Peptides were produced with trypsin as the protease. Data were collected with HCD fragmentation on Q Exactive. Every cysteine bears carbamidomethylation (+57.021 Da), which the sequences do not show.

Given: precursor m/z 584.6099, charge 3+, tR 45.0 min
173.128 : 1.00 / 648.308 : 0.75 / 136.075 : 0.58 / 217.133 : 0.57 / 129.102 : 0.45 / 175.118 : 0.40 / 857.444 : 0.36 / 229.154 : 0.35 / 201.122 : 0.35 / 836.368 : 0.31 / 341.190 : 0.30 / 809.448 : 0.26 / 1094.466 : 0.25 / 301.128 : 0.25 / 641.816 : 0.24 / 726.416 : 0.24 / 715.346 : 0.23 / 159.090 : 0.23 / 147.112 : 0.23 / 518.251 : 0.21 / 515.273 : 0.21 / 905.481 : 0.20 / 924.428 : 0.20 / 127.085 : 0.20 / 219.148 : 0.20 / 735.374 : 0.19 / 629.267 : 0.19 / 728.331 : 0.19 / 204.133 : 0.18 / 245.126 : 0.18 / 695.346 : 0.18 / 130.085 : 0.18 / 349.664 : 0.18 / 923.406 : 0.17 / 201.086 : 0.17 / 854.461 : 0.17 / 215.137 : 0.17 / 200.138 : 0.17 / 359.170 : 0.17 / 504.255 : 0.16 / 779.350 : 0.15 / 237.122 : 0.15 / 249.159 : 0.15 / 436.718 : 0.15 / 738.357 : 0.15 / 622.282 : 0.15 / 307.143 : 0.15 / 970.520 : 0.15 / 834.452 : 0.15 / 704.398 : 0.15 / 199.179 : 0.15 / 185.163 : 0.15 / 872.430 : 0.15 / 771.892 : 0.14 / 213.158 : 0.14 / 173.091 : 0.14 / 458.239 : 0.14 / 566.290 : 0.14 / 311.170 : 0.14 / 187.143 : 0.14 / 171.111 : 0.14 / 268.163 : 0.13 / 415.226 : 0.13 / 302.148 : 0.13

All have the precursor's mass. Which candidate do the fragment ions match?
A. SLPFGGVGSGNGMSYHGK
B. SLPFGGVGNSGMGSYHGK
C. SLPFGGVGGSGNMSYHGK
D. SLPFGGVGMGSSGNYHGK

B, that is, SLPFGGVGNSGMGSYHGK. Matched b and y fragment ions: 7 for A, 10 for B, 7 for C and 6 for D.

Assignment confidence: high
Assignments: 173.13 = a2, 648.31 = y6, 136.08 = immonium Y, 129.10 = y1-H2O, 201.12 = b2, 836.37 = y8, 341.19 = y3, 1094.47 = y11, 147.11 = y1, 204.13 = y2, 130.09 = y1-NH3, 923.41 = y9, 359.17 = int. PFGG, 504.26 = y4, 779.35 = y7, 458.24 = int. PFGGV, 302.15 = int. PFG